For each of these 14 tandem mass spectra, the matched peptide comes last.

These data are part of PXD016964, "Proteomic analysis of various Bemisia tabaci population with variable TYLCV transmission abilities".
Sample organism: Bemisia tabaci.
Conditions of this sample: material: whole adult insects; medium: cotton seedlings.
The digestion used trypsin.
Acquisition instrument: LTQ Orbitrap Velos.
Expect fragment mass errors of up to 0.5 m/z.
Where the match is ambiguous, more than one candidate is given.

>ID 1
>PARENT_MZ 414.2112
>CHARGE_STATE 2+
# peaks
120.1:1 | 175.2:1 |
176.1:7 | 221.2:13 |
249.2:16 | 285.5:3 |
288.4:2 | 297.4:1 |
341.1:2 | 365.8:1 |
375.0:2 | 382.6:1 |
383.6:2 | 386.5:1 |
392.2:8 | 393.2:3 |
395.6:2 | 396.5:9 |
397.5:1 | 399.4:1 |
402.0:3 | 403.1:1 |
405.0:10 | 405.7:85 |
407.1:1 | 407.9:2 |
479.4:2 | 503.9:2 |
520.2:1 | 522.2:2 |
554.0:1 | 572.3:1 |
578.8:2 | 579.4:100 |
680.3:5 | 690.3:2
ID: FTGSM[+15.9949]IR
Estimated confidence: 0.90
Formula: C35H58N10O11S | Backbone bonds with an ion: 2 of 6 | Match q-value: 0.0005 | Taxon: Bemisia tabaci
Interpreted peaks: 221.2 -> a(2)+, 249.2 -> b(2)+, 405.0 -> precursor-H2O++, 579.4 -> y(5)+, 680.3 -> y(6)+

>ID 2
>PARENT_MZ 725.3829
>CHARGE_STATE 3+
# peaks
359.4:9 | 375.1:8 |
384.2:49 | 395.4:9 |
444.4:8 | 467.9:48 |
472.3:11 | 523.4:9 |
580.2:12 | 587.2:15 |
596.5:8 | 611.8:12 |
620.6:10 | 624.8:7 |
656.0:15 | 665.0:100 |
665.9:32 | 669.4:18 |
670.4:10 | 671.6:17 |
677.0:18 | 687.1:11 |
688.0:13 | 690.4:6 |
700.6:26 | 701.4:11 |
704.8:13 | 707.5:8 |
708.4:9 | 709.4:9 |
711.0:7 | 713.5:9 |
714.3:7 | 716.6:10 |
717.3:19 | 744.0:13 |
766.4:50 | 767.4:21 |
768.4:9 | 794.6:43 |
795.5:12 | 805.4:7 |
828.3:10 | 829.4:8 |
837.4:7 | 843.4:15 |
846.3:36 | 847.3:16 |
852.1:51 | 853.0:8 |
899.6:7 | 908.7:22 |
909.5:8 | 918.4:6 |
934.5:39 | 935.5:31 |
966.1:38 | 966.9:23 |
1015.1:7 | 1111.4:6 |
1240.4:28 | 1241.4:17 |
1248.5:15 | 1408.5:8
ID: DKDIDTSAPPAEPAPPKPTVK
Estimated confidence: 0.99
Formula: C96H156N24O33 | Backbone bonds with an ion: 14 of 20 | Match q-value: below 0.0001 | Taxon: Bemisia tabaci
Interpreted peaks: 384.2 -> y(7)++, 444.4 -> y(4)+, 467.9 -> y(9)++, 472.3 -> b(9)++ or b(4)+, 523.4 -> y(10)-H2O++, 587.2 -> b(5)+, 611.8 -> b(12)-H2O++, 656.0 -> y(13)-H2O++, 665.0 -> y(13)++, 669.4 -> y(6)+, 670.4 -> y(6)+ iso1, 687.1 -> y(20)+++, 700.6 -> y(14)++, 704.8 -> b(14)++, 744.0 -> y(15)++, 766.4 -> y(7)+, 767.4 -> y(7)+ iso1, 794.6 -> y(16)++, 828.3 -> b(8)-H2O+, 837.4 -> y(8)+, 846.3 -> b(8)+, 847.3 -> b(8)+ iso1, 852.1 -> y(17)++, 899.6 -> y(18)-H2O++, 908.7 -> y(18)++, 934.5 -> y(9)+, 966.1 -> y(19)++, 1111.4 -> b(11)+, 1240.4 -> b(12)+, 1241.4 -> b(12)+ iso1, 1408.5 -> b(14)+

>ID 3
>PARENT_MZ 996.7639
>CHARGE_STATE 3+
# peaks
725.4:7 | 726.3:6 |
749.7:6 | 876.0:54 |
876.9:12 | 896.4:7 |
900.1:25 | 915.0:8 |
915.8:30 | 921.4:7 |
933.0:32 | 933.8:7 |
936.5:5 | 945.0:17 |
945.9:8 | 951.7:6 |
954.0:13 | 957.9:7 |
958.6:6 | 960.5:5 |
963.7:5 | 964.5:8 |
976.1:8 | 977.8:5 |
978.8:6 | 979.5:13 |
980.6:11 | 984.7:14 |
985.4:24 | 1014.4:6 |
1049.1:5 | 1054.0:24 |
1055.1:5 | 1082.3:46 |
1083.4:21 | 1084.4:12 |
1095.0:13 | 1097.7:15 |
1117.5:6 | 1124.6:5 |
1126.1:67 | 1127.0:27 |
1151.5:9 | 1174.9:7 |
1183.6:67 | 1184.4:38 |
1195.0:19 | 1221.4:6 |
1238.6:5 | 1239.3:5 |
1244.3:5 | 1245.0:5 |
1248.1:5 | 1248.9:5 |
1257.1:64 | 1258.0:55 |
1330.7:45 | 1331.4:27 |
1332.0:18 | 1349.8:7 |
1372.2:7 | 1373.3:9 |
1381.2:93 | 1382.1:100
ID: VQTFFDGSELNPSVC[+45.9877]HVPMEPAFC[+45.9877]NK
Estimated confidence: 0.90
Formula: C130H194N32O39S5 | Backbone bonds with an ion: 12 of 25 | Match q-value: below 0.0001 | Taxon: Bemisia tabaci
Interpreted peaks: 725.4 -> y(6)+, 876.0 -> y(15)++, 933.0 -> y(16)++, 945.0 -> b(17)-H2O++, 954.0 -> b(17)++, 985.4 -> y(8)+, 1054.0 -> y(18)++, 1082.3 -> y(9)+, 1083.4 -> y(9)+ iso1, 1097.7 -> y(19)++, 1124.6 -> b(10)+, 1126.1 -> y(20)++, 1183.6 -> y(21)++, 1238.6 -> b(11)+, 1257.1 -> y(22)++, 1330.7 -> y(23)++, 1381.2 -> y(24)++

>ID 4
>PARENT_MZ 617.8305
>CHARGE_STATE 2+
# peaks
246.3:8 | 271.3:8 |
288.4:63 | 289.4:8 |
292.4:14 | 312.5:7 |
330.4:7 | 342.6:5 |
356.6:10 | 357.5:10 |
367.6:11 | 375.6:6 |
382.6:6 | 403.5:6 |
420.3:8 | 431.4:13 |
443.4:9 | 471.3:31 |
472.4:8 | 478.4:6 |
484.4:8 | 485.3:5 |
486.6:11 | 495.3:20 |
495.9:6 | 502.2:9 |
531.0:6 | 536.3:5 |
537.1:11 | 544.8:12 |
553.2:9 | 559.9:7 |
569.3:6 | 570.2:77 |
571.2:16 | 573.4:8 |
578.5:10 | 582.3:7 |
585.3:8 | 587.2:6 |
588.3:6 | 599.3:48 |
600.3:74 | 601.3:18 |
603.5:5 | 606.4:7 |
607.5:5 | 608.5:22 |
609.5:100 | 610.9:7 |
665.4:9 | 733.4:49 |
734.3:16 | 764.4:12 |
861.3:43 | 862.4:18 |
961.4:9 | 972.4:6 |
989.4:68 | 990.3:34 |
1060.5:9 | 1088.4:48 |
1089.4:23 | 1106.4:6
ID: RANEVYQQVK
Estimated confidence: 0.99
Formula: C53H87N17O17 | Backbone bonds with an ion: 6 of 9 | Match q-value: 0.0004 | Taxon: Bemisia tabaci
Interpreted peaks: 246.3 -> y(2)+, 382.6 -> y(6)++, 431.4 -> b(7)++, 471.3 -> b(4)+, 472.4 -> b(4)+ iso1, 495.3 -> b(8)++ or y(8)-H2O++, 502.2 -> y(4)+, 544.8 -> b(9)++, 553.2 -> b(5)-NH3+, 570.2 -> b(5)+, 571.2 -> b(5)+ iso1, 665.4 -> y(5)+, 733.4 -> b(6)+, 734.3 -> b(6)+ iso1, 764.4 -> y(6)+, 861.3 -> b(7)+, 862.4 -> b(7)+ iso1, 972.4 -> b(8)-NH3+, 989.4 -> b(8)+, 990.3 -> b(8)+ iso1, 1060.5 -> y(9)-H2O+ or a(9)+, 1088.4 -> b(9)+, 1089.4 -> b(9)+ iso1

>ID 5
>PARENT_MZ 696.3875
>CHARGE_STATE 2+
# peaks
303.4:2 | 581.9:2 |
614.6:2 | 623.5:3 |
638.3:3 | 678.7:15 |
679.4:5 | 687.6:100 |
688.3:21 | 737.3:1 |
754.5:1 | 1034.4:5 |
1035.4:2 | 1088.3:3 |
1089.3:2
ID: QTKPALDKYAEK
Estimated confidence: 0.90
Formula: C62H102N16O20 | Backbone bonds with an ion: 3 of 11 | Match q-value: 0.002 | Taxon: Bemisia tabaci
Interpreted peaks: 581.9 -> y(10)++, 638.3 -> y(5)+, 687.6 -> precursor-H2O++, 688.3 -> precursor-NH3++, 737.3 -> b(7)-NH3+, 754.5 -> b(7)+, 1034.4 -> y(9)+, 1035.4 -> y(9)+ iso1

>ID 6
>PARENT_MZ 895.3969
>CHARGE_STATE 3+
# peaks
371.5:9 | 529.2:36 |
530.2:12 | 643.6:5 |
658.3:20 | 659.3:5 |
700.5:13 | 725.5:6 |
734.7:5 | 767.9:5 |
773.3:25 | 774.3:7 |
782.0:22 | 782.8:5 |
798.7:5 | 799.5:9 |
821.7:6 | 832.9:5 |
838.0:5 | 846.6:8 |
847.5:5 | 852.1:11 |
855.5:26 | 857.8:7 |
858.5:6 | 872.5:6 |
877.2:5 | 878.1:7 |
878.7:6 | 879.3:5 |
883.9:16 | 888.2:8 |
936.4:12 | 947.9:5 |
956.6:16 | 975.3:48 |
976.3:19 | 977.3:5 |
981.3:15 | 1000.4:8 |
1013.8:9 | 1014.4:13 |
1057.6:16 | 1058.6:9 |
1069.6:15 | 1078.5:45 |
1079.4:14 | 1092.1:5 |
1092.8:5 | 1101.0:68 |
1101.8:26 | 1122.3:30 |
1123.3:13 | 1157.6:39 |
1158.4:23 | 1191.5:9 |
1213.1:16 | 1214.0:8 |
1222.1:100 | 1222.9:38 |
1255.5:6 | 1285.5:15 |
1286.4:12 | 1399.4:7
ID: IQEISNQDDRAEYFSDDEPEQR
Estimated confidence: 0.99
Formula: C111H166N32O46 | Backbone bonds with an ion: 16 of 21 | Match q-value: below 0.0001 | Taxon: Bemisia tabaci
Interpreted peaks: 529.2 -> y(4)+, 530.2 -> y(4)+ iso1, 658.3 -> y(5)+, 659.3 -> y(5)+ iso1, 700.5 -> b(12)++, 773.3 -> y(6)+, 774.3 -> y(6)+ iso1, 782.0 -> b(13)++, 855.5 -> b(14)++, 878.7 -> y(14)++, 888.2 -> y(7)+, 936.4 -> y(15)++, 956.6 -> b(16)++, 975.3 -> y(8)+, 976.3 -> y(8)+ iso1, 1000.4 -> y(16)++, 1014.4 -> b(17)++, 1057.6 -> y(17)++, 1069.6 -> b(18)-H2O++, 1078.5 -> b(18)++, 1101.0 -> y(18)++, 1122.3 -> y(9)+, 1123.3 -> y(9)+ iso1, 1157.6 -> y(19)++, 1191.5 -> b(20)++, 1213.1 -> y(20)-H2O++, 1222.1 -> y(20)++, 1255.5 -> b(21)++, 1285.5 -> y(10)+, 1286.4 -> y(10)+ iso1, 1399.4 -> b(12)+

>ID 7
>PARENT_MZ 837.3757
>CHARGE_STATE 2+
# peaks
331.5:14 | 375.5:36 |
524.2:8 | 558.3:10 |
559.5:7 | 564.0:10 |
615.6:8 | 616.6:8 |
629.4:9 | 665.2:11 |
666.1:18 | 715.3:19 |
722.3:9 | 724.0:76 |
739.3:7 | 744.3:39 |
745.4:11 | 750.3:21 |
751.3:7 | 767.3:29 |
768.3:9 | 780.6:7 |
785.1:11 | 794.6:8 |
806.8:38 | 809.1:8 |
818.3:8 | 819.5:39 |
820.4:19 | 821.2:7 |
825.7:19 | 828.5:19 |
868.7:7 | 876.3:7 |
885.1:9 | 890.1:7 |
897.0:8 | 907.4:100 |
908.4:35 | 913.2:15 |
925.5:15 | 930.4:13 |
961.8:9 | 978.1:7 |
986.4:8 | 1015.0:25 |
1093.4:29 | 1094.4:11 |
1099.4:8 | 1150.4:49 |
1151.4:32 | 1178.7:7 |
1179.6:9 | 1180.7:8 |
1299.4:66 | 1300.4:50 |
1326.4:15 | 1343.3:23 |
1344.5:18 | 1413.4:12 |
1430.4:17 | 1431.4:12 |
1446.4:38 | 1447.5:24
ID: NLFC[+45.9877]GWYDANLSPK
Estimated confidence: 0.99
Formula: C76H108N18O21S2 | Backbone bonds with an ion: 11 of 13 | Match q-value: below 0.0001 | Taxon: Bemisia tabaci
Interpreted peaks: 524.2 -> b(4)+, 558.3 -> y(5)+, 564.0 -> b(5)-NH3+, 629.4 -> y(6)+, 724.0 -> y(12)++, 739.3 -> a(6)+, 744.3 -> y(7)+, 745.4 -> y(7)+ iso1, 750.3 -> b(6)-NH3+, 751.3 -> b(6)-NH3+ iso1, 767.3 -> b(6)+, 768.3 -> b(6)+ iso1, 780.6 -> y(13)++, 828.5 -> precursor-H2O++, 890.1 -> y(8)-NH3+, 907.4 -> y(8)+, 908.4 -> y(8)+ iso1, 913.2 -> b(7)-NH3+, 930.4 -> b(7)+, 1093.4 -> y(9)+, 1094.4 -> y(9)+ iso1, 1099.4 -> b(9)-NH3+, 1150.4 -> y(10)+, 1151.4 -> y(10)+ iso1, 1299.4 -> y(11)+, 1300.4 -> y(11)+ iso1, 1326.4 -> b(11)-NH3+, 1343.3 -> b(11)+, 1344.5 -> b(11)+ iso1, 1413.4 -> b(12)-NH3+, 1430.4 -> b(12)+, 1431.4 -> b(12)+ iso1, 1446.4 -> y(12)+, 1447.5 -> y(12)+ iso1

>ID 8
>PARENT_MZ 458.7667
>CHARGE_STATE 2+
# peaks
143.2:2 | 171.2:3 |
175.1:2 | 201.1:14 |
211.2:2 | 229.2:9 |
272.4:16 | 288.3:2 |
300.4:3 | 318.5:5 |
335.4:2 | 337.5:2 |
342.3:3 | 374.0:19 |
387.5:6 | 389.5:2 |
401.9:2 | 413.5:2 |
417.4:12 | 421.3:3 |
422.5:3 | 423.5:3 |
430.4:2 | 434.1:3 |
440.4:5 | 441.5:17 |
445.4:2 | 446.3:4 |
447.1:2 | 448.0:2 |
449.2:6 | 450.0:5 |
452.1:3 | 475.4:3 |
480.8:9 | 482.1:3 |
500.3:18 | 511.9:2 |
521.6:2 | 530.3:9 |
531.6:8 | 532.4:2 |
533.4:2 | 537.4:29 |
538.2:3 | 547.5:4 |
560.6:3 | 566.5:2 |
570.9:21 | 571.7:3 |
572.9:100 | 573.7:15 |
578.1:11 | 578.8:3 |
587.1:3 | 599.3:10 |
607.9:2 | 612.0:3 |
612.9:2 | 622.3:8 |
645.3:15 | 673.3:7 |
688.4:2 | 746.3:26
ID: AVFVIDPR
Estimated confidence: 0.99
Formula: C43H69N11O11 | Backbone bonds with an ion: 6 of 7 | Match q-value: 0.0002 | Taxon: Bemisia tabaci
Interpreted peaks: 171.2 -> b(2)+, 175.1 -> y(1)+, 272.4 -> y(2)+, 374.0 -> y(6)++, 417.4 -> b(4)+, 500.3 -> y(4)+, 530.3 -> b(5)+, 599.3 -> y(5)+, 645.3 -> b(6)+, 746.3 -> y(6)+

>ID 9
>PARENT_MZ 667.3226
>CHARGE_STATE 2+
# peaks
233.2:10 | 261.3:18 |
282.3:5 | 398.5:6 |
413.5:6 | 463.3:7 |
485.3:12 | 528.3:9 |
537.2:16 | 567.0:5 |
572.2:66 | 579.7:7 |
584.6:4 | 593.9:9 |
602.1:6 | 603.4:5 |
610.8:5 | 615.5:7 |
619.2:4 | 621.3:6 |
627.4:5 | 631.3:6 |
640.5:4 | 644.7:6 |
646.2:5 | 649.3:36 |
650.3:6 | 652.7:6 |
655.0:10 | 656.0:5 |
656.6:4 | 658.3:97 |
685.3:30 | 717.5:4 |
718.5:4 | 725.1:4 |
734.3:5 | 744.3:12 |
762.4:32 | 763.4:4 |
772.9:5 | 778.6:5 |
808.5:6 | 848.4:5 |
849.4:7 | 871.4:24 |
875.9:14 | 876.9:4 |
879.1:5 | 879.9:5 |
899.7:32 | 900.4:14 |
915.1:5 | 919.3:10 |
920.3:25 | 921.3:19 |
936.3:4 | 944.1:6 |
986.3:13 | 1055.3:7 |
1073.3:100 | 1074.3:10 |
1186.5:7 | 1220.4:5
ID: LFSDWISSHLE
Estimated confidence: 0.99
Formula: C62H88N14O19 | Backbone bonds with an ion: 9 of 10 | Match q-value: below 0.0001 | Taxon: Bemisia tabaci
Interpreted peaks: 233.2 -> a(2)+, 261.3 -> y(2)+ or b(2)+, 463.3 -> b(4)+, 485.3 -> y(4)+, 528.3 -> y(9)-H2O++ or b(9)-H2O++, 537.2 -> y(9)++ or b(9)++, 572.2 -> y(5)+, 593.9 -> b(10)++, 610.8 -> y(10)++, 621.3 -> a(5)+, 631.3 -> b(5)-H2O+, 649.3 -> b(5)+, 650.3 -> b(5)+ iso1, 658.3 -> precursor-H2O++, 685.3 -> y(6)+, 734.3 -> a(6)+, 744.3 -> b(6)-H2O+, 762.4 -> b(6)+, 763.4 -> b(6)+ iso1, 849.4 -> b(7)+, 871.4 -> y(7)+, 936.3 -> b(8)+, 986.3 -> y(8)+, 1073.3 -> y(9)+, 1074.3 -> y(9)+ iso1, 1186.5 -> b(10)+, 1220.4 -> y(10)+

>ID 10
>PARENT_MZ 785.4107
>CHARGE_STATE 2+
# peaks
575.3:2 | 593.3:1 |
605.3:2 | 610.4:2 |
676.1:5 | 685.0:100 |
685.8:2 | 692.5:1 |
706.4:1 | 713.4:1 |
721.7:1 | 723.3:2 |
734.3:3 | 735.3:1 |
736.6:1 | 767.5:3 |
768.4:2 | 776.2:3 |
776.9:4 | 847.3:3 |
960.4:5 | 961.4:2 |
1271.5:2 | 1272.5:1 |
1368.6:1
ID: SNPPTILLENDTQK
Estimated confidence: 0.90
Formula: C67H112N18O25 | Backbone bonds with an ion: 4 of 13 | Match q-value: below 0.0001 | Taxon: Bemisia tabaci
Interpreted peaks: 676.1 -> y(12)-H2O++, 685.0 -> y(12)++, 723.3 -> b(7)+, 734.3 -> y(6)+, 735.3 -> y(6)+ iso1, 776.2 -> precursor-H2O++, 847.3 -> y(7)+, 960.4 -> y(8)+, 961.4 -> y(8)+ iso1

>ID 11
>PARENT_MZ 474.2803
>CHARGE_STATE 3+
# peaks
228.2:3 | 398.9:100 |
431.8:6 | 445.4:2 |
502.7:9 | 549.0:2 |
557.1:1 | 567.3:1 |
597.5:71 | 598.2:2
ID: AGVPIEKPALGVNR
Estimated confidence: 0.90
Formula: C63H109N19O18 | Backbone bonds with an ion: 5 of 13 | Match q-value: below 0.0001 | Taxon: Bemisia tabaci
Interpreted peaks: 228.2 -> b(3)+, 398.9 -> y(11)+++, 431.8 -> y(12)+++, 445.4 -> y(4)+, 549.0 -> y(10)++, 567.3 -> b(6)+, 597.5 -> y(11)++

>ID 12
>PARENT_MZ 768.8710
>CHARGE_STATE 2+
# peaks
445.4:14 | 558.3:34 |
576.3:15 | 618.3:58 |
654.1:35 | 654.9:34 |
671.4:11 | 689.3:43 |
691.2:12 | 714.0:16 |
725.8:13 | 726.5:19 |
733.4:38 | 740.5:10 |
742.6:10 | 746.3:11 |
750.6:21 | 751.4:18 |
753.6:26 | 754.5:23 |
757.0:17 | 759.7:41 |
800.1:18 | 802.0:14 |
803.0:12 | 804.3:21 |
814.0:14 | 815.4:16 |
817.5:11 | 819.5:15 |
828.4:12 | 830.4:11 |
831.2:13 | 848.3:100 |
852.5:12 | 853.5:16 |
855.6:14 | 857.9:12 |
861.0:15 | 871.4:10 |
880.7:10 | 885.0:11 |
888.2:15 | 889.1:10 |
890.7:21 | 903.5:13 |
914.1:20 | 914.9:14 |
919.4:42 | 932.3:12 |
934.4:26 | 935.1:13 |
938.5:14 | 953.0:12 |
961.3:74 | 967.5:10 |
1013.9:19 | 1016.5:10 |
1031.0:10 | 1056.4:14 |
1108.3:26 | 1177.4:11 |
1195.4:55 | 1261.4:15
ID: DLISFLDDPMNTR
Estimated confidence: 0.99
Formula: C66H105N17O23S | Backbone bonds with an ion: 8 of 12 | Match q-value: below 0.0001 | Taxon: Bemisia tabaci
Interpreted peaks: 558.3 -> b(5)-H2O+, 576.3 -> b(5)+, 618.3 -> y(5)+, 689.3 -> b(6)+, 733.4 -> y(6)+, 759.7 -> precursor-H2O++, 804.3 -> b(7)+, 831.2 -> y(7)-NH3+, 848.3 -> y(7)+, 919.4 -> b(8)+, 961.3 -> y(8)+, 1016.5 -> b(9)+, 1108.3 -> y(9)+, 1177.4 -> y(10)-H2O+, 1195.4 -> y(10)+, 1261.4 -> b(11)+

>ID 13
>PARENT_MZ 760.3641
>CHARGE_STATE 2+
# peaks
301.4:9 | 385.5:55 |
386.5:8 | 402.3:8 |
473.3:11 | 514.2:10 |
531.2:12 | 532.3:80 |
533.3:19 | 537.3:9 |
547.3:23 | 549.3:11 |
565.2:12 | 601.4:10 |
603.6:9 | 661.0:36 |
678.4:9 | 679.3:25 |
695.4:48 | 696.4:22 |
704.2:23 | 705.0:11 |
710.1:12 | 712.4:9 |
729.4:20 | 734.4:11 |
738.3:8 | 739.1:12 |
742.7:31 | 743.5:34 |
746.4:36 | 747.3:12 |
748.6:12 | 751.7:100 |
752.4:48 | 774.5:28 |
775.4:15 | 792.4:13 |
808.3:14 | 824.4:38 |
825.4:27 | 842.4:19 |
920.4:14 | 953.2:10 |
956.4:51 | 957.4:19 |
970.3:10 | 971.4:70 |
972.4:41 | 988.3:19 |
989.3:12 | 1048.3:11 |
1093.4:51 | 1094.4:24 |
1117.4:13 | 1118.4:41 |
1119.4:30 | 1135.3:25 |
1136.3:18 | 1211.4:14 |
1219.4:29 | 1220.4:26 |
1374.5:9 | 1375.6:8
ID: NGETFFEYFPLR
Estimated confidence: 0.99
Formula: C73H98N16O20 | Backbone bonds with an ion: 7 of 11 | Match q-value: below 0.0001 | Taxon: Bemisia tabaci
Interpreted peaks: 402.3 -> b(4)+, 514.2 -> y(4)-H2O+, 531.2 -> b(5)-H2O+, 532.3 -> y(4)+, 533.3 -> y(4)+ iso1, 549.3 -> b(5)+, 678.4 -> y(5)-NH3+ or b(6)-H2O+, 679.3 -> b(6)-NH3+, 695.4 -> y(5)+, 696.4 -> y(5)+ iso1, 751.7 -> precursor-H2O++, 808.3 -> b(7)-NH3+, 824.4 -> y(6)+, 970.3 -> b(8)-H2O+, 971.4 -> y(7)+, 972.4 -> y(7)+ iso1, 988.3 -> b(8)+, 989.3 -> b(8)+ iso1, 1117.4 -> b(9)-H2O+, 1118.4 -> y(8)+, 1119.4 -> y(8)+ iso1, 1135.3 -> b(9)+, 1136.3 -> b(9)+ iso1, 1219.4 -> y(9)+, 1220.4 -> y(9)+ iso1

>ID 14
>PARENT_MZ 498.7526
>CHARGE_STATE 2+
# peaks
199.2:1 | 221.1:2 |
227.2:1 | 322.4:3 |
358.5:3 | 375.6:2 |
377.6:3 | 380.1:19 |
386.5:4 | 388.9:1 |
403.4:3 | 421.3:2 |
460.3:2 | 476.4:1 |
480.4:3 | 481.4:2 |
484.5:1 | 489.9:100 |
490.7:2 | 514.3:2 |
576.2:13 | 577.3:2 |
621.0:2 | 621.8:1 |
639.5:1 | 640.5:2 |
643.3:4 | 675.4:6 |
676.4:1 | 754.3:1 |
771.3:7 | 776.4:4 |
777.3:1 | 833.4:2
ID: YGTVSDNIK
Estimated confidence: 0.98
Formula: C43H69N11O16 | Backbone bonds with an ion: 3 of 8 | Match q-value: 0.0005 | Taxon: Bemisia tabaci
Interpreted peaks: 380.1 -> y(7)-H2O++ or y(7)-NH3++, 403.4 -> b(4)-H2O+, 421.3 -> b(4)+, 480.4 -> a(5)+, 489.9 -> precursor-H2O++, 576.2 -> y(5)+, 577.3 -> y(5)+ iso1, 675.4 -> y(6)+, 676.4 -> y(6)+ iso1, 776.4 -> y(7)+, 777.3 -> y(7)+ iso1